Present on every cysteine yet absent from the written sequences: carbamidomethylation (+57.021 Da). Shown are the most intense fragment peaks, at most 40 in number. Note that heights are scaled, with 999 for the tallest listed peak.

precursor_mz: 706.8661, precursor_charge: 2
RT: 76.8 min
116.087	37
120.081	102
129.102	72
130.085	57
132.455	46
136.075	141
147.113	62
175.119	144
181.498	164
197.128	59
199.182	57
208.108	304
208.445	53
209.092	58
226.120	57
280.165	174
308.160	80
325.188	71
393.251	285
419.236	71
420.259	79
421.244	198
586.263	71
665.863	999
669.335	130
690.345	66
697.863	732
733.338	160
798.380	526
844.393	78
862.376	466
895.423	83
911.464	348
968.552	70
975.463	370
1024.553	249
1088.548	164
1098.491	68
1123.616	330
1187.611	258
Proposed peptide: QPVLIEFM(+15.99)TYR
Reliability: 0.99
Runners-up: none close
Monoisotopic mass: 1411.7170 Da | Mass error: +0.5 ppm | Explained intensity: 68% | Backbone bonds with an ion: 7 of 10 | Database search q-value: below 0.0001 | Protein: 2-oxoisovalerate dehydrogenase subunit alpha (TGME49_239490, S8GG59) | Location: 444-454 | Organism: Toxoplasma gondii | Order not fixed by the main ion series: Q1-P2, M8-Y10
Peaks accounted for: 175.119: y1, 586.263: y4, 733.338: y5, 862.376: y6, 975.463: y7, 1088.548: y8, 1187.611: y9, 226.120: b2, 325.188: b3, 669.335: y5-CH4SO, 798.380: y6-CH4SO, 911.464: y7-CH4SO, 1024.553: y8-CH4SO, 1123.616: y9-CH4SO, 208.108: b2-H2O, 209.092: b2-NH3, 308.160: b3-NH3, 420.259: b4-H2O, 421.244: b4-NH3, 697.863: prec-H2O^2+, 197.128: internal PV, 120.081: imm(F), 136.075: imm(Y)

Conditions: organism=Toxoplasma gondii ME49. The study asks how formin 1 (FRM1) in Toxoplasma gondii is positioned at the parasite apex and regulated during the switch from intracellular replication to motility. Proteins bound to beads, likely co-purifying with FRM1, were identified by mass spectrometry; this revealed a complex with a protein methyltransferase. Enzymatic digestion was performed using trypsin. The data come from Orbitrap Eclipse.